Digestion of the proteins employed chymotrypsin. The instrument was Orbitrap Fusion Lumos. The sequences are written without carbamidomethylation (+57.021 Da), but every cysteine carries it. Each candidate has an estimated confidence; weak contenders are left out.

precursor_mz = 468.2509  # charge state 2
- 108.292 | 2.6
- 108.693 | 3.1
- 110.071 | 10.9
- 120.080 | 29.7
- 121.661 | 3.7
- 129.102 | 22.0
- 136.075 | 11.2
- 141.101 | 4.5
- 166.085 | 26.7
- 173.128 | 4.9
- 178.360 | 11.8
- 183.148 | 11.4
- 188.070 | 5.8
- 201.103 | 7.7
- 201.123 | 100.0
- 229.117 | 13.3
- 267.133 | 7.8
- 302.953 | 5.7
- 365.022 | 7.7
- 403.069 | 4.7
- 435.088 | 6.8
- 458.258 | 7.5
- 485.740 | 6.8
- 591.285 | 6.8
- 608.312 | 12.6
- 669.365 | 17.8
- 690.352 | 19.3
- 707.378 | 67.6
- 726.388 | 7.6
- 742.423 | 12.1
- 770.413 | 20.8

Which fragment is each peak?
y1 166.085
y2 267.133
y5 608.312
y6 707.378
b2 229.117
b6 669.365
b7 770.413
y5-NH3 591.285
y6-NH3 690.352
a2 201.123
F immonium 120.080

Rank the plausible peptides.
  DIVRANTF, probability 95%

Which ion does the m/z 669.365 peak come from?
m/z 669.365 is b6: the first 6 residues (DIVRAN), charge 1+.